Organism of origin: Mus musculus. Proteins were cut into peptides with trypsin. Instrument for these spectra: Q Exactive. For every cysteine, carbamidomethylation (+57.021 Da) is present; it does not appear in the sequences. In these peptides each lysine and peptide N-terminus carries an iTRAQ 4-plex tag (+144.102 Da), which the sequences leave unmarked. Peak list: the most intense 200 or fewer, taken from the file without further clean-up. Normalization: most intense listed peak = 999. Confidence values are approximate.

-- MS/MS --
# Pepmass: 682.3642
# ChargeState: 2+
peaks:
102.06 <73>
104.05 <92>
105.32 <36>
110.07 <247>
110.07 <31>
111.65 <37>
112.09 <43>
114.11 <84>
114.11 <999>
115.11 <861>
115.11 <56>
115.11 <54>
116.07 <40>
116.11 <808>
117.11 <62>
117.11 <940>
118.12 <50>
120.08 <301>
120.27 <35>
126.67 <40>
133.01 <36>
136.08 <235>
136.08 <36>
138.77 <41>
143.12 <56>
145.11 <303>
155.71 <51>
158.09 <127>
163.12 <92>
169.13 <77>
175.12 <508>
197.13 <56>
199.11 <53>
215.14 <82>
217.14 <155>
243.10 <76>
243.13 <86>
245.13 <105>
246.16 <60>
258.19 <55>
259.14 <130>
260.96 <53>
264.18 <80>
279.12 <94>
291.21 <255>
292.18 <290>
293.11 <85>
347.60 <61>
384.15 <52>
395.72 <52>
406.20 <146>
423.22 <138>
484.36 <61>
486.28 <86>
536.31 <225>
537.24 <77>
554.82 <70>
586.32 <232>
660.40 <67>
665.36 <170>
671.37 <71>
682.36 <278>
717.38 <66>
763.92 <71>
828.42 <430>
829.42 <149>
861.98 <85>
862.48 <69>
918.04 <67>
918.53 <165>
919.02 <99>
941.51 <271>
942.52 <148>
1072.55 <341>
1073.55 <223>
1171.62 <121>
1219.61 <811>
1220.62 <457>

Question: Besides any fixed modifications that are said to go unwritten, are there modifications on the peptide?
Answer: No.

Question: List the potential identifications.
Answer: FMIYELFTR
P(correct): 99%

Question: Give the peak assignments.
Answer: y1 = 175.12, y5 = 665.36, y8 = 1072.55, b1 = 292.18, b2 = 423.22, b3 = 536.31, b5 = 828.42, b6 = 941.51, y1-17 = 158.09, y2-17 = 259.14, y6-17(2+) = 406.20, b8-18 = 1171.62, a1 = 264.18, p(2+) = 682.36, int EL-28 = 215.14, int MI-28 = 217.14, int EL = 243.13, int MI = 245.13, int YE = 293.11, int MIYE = 537.24, E immonium = 102.06, M immonium = 104.05, R-17 immonium = 112.09, F immonium = 120.08, Y immonium = 136.08, tag ion = 145.11, tag reporter = 114.11, tag reporter = 114.11, tag reporter = 115.11, tag reporter = 115.11, tag reporter = 115.11, tag reporter = 116.11, tag reporter = 117.11, tag reporter = 117.11, tag reporter 13C = 118.12, b5 13C = 829.42, b6 13C = 942.52, y8 13C = 1073.55

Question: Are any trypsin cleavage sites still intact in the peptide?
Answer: The peptide contains none.

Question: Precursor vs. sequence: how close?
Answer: Using the theoretical m/z of 682.3637, one obtains an error of +0.8 ppm.

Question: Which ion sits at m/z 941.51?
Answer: Peak at m/z 941.51, assigned b6: the first 6 residues (FMIYEL), charge 1+.

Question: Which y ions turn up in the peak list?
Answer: y1, y5 and y8.